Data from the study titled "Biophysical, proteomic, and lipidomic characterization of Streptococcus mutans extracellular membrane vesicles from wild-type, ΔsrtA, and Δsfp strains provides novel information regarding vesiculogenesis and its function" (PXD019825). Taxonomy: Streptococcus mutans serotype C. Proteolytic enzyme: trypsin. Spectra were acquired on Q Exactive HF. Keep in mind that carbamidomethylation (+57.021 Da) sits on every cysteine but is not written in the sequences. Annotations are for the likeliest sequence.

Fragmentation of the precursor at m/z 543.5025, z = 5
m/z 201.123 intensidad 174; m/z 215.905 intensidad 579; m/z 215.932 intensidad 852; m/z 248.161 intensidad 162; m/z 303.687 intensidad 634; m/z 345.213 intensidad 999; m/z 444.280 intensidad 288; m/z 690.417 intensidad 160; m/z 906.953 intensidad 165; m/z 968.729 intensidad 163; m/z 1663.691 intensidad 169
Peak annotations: y2 248.161, y3 345.213, y4 444.280, y6 690.417
Ranking:
#1 IKAYHDLEDALKDIDAVLFVVPTK	60%
Precursor neutral mass: 2712.476 Da